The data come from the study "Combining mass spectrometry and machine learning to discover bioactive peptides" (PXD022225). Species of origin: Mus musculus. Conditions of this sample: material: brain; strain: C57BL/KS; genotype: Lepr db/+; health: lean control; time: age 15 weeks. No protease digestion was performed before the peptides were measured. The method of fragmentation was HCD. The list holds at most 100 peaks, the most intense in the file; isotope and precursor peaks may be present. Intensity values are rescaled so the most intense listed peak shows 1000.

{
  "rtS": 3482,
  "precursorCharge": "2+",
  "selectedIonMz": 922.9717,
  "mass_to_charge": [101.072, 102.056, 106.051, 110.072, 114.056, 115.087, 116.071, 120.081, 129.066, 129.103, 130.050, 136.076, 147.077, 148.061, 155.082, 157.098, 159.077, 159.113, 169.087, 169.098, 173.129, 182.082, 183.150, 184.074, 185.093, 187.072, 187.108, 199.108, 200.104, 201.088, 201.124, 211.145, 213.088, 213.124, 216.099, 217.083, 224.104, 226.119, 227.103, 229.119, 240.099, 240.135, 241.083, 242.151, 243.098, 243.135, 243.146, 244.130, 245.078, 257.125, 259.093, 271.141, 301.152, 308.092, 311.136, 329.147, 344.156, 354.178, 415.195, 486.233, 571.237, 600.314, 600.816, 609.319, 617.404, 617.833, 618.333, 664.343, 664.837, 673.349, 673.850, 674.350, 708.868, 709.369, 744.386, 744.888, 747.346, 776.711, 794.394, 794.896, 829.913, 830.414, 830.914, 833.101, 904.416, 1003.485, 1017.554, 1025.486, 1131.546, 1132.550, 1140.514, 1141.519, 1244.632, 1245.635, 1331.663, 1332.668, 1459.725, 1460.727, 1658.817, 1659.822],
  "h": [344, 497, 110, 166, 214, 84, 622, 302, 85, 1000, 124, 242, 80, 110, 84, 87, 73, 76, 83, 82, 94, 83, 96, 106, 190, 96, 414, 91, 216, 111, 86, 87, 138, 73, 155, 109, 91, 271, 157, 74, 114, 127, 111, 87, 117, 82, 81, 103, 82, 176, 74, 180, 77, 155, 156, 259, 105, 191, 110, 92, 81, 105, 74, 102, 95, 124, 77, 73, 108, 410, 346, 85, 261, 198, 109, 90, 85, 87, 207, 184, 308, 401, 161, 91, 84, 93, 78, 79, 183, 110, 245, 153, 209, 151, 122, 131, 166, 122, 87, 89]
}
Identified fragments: 116.071 y(1) +P, 187.108 y(2) +A, 114.056 b(1) +[+42.0106]-A, 243.098 b(2) +E, 571.237 b(6), 904.416 b(9) +PVH, 1003.485 b(10) +V, 1131.546 b(11) +Q, 1244.632 b(12) +L, 1331.663 b(13) +S, 1459.725 b(14) +Q, 794.394 b(15)(2+) +Q, 1658.817 b(16) +A, 829.913 b(16)(2+), 169.098 y(2)-H2O, 240.135 y(3)-H2O, 744.386 y(15)-H2O(2+), 271.141 int(QAA), 329.147 int(PSGS), 344.156 int(SQQ), 415.195 int(SQQA), 101.072 imm Q, 102.056 imm E, 110.072 imm H, 744.888 y(15)-H2O(2+)+i, 794.896 b(15)(2+)+i, 830.414 b(16)(2+)+i, 830.914 b(16)(2+)+2i, 1132.550 b(11)+i, 1245.635 b(12)+i, 1332.668 b(13)+i, 1460.727 b(14)+i, 1659.822 b(16)+i
Suggested sequence: [+42.0106]-AEPSGSPVHVQLSQQAAP
ID confidence: 99%
Molecular formula: C79H125N23O28
Calculated mass: 1843.9064 Da
Matched intensity: 40%
Backbone bonds with an ion: 12 of 17
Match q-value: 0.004
Organism: Mus musculus
Residues the ladder does not order: P3-S6, P7-H9